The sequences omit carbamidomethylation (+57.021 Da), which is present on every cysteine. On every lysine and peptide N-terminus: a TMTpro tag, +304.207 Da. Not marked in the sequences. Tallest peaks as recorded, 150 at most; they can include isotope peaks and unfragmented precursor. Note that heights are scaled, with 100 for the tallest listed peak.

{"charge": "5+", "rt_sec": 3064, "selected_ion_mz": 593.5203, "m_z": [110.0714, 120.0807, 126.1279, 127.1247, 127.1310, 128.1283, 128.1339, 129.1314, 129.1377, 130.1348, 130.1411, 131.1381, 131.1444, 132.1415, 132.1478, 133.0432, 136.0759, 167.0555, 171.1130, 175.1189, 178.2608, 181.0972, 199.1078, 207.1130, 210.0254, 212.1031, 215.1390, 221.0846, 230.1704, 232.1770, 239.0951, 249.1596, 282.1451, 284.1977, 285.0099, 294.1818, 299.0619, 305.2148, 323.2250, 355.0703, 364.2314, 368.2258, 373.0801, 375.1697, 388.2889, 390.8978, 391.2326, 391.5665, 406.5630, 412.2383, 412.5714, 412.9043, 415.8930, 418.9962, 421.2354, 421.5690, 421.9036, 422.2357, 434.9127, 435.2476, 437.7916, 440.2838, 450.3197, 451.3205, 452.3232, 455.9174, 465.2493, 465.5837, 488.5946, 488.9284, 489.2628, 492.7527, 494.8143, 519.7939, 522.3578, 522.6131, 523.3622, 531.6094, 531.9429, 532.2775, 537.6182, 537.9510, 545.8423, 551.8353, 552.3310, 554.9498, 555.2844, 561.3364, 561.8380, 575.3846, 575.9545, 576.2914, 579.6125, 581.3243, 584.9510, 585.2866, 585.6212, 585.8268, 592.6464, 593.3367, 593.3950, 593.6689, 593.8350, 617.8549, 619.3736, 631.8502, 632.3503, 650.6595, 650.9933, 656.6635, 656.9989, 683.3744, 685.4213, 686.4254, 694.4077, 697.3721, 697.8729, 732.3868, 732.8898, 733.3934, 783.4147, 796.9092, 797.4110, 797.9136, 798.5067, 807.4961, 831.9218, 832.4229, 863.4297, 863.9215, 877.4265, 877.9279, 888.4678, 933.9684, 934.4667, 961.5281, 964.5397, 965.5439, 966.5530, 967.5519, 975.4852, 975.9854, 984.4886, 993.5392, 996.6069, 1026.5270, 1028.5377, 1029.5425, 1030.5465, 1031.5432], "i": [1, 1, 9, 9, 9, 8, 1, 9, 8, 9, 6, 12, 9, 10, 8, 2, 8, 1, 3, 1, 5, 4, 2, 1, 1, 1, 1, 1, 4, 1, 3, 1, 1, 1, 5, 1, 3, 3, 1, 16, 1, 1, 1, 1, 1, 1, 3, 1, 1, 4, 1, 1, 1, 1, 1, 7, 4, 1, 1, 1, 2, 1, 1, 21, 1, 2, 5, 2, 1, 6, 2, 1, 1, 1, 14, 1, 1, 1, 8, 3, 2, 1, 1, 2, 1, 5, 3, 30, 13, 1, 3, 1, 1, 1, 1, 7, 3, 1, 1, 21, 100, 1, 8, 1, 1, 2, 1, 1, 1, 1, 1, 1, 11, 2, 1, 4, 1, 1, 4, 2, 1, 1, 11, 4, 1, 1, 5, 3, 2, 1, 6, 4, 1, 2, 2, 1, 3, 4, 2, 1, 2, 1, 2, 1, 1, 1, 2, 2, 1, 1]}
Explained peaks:
451.3205	y(1) +K
522.3578	y(2) +A
685.4213	y(3) +Y
798.5067	y(4) +I
996.6069	y(6) +PT
437.7916	b(2)(2+) +KH
494.8143	b(3)(2+) +N
551.8353	b(4)(2+) +N
368.2258	b(4)(3+)
631.8502	b(5)(2+) +C
421.5690	b(5)(3+)
697.3721	b(6)(2+) +M
465.2493	b(6)(3+)
732.8898	b(7)(2+) +A
488.9284	b(7)(3+)
797.4110	b(8)(2+) +E
531.9429	b(8)(3+)
877.4265	b(9)(2+) +C
585.2866	b(9)(3+)
933.9684	b(10)(2+) +L
984.4886	b(11)(2+) +T
656.6635	b(11)(3+)
975.4852	b(11)-H2O(2+)
171.1130	int TP-CO
181.0972	int TP-H2O
199.1078	int TP
215.1390	int LT
375.1697	int CLT
110.0714	H immonium
133.0432	C(cam) immonium
136.0759	Y immonium
305.2148	tag ion
126.1279	tag reporter
127.1247	tag reporter
127.1310	tag reporter
128.1283	tag reporter
128.1339	tag reporter
129.1314	tag reporter
129.1377	tag reporter
130.1348	tag reporter
130.1411	tag reporter
131.1381	tag reporter
131.1444	tag reporter
132.1415	tag reporter
132.1478	tag reporter
421.9036	b(5)(3+) isotope
422.2357	b(5)(3+) 2nd isotope
452.3232	y(1) isotope
465.5837	b(6)(3+) isotope
489.2628	b(7)(3+) isotope
523.3622	y(2) isotope
532.2775	b(8)(3+) isotope
585.6212	b(9)(3+) isotope
632.3503	b(5)(2+) isotope
656.9989	b(11)(3+) isotope
686.4254	y(3) isotope
697.8729	b(6)(2+) isotope
733.3934	b(7)(2+) isotope
797.9136	b(8)(2+) isotope
877.9279	b(9)(2+) isotope
934.4667	b(10)(2+) isotope
975.9854	b(11)-H2O(2+) isotope
What it could be:
- KHNNCMAECLTPTIYAK - 99%
Modified residues: only the fixed ones | Calculated monoisotopic mass: 2962.5649 Da | Precursor mass error: +0.1 ppm | Matched intensity: 48% | Cleavages seen: 14 of 16 | Order taken from the database: K1-H2, P12-T13

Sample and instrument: The sample originates from Mus musculus. Conditions of this sample: material: heart. Enzyme used for proteolysis: trypsin. Acquisition details: instrument Orbitrap Fusion Lumos, fragmentation HCD.